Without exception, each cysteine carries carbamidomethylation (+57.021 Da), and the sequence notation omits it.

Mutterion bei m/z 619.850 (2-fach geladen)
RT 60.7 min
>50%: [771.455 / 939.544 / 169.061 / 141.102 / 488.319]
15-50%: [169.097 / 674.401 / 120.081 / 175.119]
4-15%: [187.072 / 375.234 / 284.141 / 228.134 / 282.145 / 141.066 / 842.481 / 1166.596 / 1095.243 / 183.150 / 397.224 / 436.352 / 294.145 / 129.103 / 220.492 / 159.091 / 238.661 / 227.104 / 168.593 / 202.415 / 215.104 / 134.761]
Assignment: [Acetyl]-SGLPAPWISLR
ID confidence: almost certain
Competing matches: n/a
Calculated monoisotopic mass: 1237.6819 Da
Species: Homo sapiens
Peak identities:
771.46	y6
939.54	y8
169.06	b2-H2O
141.10	internal PA-CO
488.32	y4
169.10	internal PA
674.40	y5
175.12	y1
187.07	b2
375.23	y3
284.14	internal PW
282.15	b3-H2O
842.48	y7
397.22	internal PWI
159.09	imm. W

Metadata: Taxon: Homo sapiens. Enzyme used for proteolysis: trypsin. The experiment used HCD for fragmentation.